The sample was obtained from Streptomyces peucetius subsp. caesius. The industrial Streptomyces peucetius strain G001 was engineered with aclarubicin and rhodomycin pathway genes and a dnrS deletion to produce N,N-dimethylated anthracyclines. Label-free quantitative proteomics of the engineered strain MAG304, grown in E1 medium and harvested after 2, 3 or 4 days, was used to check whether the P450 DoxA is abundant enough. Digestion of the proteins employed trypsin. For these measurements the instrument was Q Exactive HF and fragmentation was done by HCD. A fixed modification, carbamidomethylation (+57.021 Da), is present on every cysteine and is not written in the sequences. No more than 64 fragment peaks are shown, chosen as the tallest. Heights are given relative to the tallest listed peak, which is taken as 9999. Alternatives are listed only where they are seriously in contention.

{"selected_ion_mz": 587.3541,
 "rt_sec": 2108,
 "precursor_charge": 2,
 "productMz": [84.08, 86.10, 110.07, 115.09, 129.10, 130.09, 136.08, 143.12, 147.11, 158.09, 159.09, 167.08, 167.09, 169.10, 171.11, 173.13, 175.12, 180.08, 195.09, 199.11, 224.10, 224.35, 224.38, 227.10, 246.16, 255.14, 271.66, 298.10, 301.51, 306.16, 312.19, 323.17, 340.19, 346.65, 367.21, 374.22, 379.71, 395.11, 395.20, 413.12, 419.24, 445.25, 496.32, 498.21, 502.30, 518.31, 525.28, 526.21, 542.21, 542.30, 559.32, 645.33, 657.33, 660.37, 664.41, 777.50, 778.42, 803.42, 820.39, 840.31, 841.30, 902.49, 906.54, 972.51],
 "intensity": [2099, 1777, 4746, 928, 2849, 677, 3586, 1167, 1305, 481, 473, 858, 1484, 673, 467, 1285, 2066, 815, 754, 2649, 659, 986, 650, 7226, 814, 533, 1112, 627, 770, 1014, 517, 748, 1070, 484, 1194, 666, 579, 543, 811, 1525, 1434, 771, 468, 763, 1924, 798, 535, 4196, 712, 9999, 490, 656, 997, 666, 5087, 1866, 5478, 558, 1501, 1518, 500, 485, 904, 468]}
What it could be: {"VAPEIPAHIVK": "almost certain"}
Modifications: none
Molecular formula: C55H92N14O14
Mass error: +1.6 ppm
Backbone bonds with an ion: 6 of 10
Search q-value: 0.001
Protein match: Indole-3-glycerol phosphate synthase (trpC, A0ABY6I6V4)
Residues: 203-213
Protein's organism: Streptomyces peucetius
Measured neutral mass: 1172.694 Da
Annotated peaks: 147.11 y(1); 496.32 y(4); 664.41 y(6); 777.50 y(7); 906.54 y(8); 502.30 y(9)(2+); 171.11 b(2); 129.10 y(1)-H2O; 130.09 y(1)-NH3; 660.37 b(7)-H2O; 143.12 a(2); 306.16 int. PAH; 340.19 int. PEI; 419.24 int. IPAH; 518.31 int. PAHIV; 645.33 int. PEIPAH; 84.08 immonium K-NH3; 86.10 immonium L/I; 110.07 immonium H